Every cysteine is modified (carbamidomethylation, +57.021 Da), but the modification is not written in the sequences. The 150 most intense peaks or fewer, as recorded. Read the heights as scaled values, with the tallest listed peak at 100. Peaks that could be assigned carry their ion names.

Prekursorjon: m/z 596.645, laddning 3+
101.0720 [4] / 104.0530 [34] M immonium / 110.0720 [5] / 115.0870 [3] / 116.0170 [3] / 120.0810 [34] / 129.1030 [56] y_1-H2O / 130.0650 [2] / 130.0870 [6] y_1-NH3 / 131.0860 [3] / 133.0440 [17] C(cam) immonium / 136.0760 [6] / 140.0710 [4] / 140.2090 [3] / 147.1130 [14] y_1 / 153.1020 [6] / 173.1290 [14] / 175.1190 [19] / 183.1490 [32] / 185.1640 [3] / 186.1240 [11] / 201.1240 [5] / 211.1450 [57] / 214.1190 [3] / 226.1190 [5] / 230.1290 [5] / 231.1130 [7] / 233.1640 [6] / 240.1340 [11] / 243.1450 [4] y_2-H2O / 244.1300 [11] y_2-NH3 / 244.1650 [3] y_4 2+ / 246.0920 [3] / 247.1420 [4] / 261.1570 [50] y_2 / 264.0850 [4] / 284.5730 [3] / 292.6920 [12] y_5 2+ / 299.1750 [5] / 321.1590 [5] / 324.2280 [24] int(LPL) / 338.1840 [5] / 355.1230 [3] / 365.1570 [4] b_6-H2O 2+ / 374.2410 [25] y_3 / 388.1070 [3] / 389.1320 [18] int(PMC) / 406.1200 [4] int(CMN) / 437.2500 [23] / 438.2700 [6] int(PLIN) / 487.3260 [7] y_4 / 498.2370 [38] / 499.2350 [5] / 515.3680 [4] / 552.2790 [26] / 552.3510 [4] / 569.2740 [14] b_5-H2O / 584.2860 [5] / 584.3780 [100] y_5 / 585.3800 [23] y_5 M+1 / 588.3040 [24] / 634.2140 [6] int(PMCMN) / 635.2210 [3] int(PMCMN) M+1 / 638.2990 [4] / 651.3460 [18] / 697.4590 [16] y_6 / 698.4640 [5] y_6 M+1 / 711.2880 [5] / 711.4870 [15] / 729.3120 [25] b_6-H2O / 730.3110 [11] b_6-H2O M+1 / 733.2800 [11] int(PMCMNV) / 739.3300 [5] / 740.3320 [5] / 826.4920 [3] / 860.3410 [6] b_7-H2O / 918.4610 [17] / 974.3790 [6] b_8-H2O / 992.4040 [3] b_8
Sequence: ETKPMCMNVLPLINK
Chance of being right: 99%
Not ruled out: none found
PTMs: only the fixed ones | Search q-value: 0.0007 | Organism: Neurospora crassa

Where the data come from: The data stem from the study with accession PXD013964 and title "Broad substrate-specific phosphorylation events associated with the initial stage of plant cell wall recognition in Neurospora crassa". The biological material was derived from Neurospora crassa. Sample conditions: strain: FGSC 2489; genotype: wild type; medium: Vogel's salts, pre-grown on 2% sucrose; treatment: D-xylose; dose: 2 mM; time: 2 minute. Digestion of the proteins employed trypsin. Acquisition instrument: Q Exactive.